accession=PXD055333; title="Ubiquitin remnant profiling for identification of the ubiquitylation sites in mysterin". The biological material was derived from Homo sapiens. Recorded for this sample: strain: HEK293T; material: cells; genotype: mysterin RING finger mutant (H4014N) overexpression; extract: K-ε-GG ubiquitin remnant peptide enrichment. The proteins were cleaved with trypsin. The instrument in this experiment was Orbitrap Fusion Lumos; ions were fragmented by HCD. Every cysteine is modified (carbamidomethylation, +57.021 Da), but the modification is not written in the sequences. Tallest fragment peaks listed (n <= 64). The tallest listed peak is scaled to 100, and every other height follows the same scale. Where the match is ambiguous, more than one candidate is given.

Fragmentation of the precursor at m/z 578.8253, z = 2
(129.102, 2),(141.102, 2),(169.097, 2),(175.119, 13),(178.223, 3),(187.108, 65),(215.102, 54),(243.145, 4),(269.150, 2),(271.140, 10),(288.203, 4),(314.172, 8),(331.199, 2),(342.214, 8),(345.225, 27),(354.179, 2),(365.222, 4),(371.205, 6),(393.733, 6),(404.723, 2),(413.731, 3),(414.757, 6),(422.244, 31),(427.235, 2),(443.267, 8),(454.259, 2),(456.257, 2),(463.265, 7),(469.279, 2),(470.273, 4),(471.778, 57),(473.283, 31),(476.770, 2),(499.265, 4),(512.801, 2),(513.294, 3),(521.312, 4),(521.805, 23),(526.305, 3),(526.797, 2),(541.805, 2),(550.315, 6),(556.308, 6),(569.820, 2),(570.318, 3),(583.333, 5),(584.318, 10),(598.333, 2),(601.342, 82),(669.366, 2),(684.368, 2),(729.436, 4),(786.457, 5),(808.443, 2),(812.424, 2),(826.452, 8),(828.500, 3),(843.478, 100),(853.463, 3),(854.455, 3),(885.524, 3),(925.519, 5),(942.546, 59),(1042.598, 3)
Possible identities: {"DVVK[+114.0429]QQGLR": "99%"}
Formula: C48H85N17O16
Theoretical neutral mass: 1155.6360 Da
Precursor error: +0.0 ppm
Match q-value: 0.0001
Protein match: E3 ubiquitin-protein ligase RNF213 (RNF213, Q63HN8)
Position in protein: 4309-4317
Protein's organism: Homo sapiens
Observed mass: 1155.636 Da
Fragment ions:
| m/z | ion |
|---|---|
| 175.119 | y1+ |
| 187.108 | a2+ |
| 215.102 | b2+ |
| 288.203 | y2+ |
| 314.172 | b3+ |
| 342.214 | int. VK[+114.0429] |
| 345.225 | y3+ |
| 371.205 | int. K[+114.0429]Q |
| 413.731 | y6-NH3++ |
| 422.244 | y6++ |
| 456.257 | y4-NH3+ |
| 463.265 | y7-NH3++ |
| 470.273 | int. VK[+114.0429]Q |
| 471.778 | y7++ |
| 473.283 | y4+ |
| 499.265 | int. K[+114.0429]QQ |
| 512.801 | y8-NH3++ |
| 521.312 | y8++ |
| 556.308 | b4+ |
| 569.820 | precursor-H2O++ |
| 570.318 | precursor-NH3++ |
| 584.318 | y5-NH3+ |
| 598.333 | int. VK[+114.0429]QQ |
| 601.342 | y5+ |
| 684.368 | b5+ |
| 812.424 | b6+ |
| 826.452 | y6-NH3+ |
| 843.478 | y6+ |
| 925.519 | y7-NH3+ |
| 942.546 | y7+ |